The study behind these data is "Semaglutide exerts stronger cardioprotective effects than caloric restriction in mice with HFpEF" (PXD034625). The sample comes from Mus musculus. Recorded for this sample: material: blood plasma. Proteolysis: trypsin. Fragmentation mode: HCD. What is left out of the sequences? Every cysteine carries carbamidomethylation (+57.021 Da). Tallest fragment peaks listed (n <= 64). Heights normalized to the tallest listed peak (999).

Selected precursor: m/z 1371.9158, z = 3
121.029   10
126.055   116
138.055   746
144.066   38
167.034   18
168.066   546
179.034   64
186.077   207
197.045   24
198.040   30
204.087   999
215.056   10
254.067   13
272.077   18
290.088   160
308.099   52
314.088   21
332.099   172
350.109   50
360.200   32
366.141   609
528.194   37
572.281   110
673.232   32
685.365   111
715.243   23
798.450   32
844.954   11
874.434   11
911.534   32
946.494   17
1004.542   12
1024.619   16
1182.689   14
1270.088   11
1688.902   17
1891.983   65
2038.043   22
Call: YTGN[Glycan:HexNAc5Hex4Fuc1NeuGc2]ASALLILPDQGR via the M+1 peak (confidence 0.90)
PTMs: an N-glycan of composition HexNAc5Hex4Fuc1NeuGc2 on N4
Bonds covered: 7 of 15
Protein match: Serine protease inhibitor A3K (Serpina3k, P07759)
Residues: 267-282
Species: Mus musculus
Neutral mass: 4112.726 Da (M+1 peak)
Residues whose order the peaks leave open: Y1-A5, S6-A7, P12-D13, Q14-R16
Ions assigned: 138.055 [ox HexNAc fragment] | 144.066 [ox HexNAc fragment] | 168.066 [ox HexNAc-2H2O] | 186.077 [ox HexNAc-H2O] | 204.087 [ox HexNAc] | 290.088 [ox NeuGc-H2O] | 308.099 [ox NeuGc] | 360.200 [y3+] | 366.141 [ox HexHexNAc] | 528.194 [ox Hex2HexNAc] | 572.281 [y5+] | 685.365 [y6+] | 798.450 [y7+] | 844.954 [Y0++] | 874.434 [b9-NH3+] | 911.534 [y8+] | 946.494 [Y1++] | 1004.542 [b10+] | 1024.619 [y9+] | 1182.689 [y11+] | 1688.902 [Y0+] | 1891.983 [Y1+] | 2038.043 [Y1+Fuc+]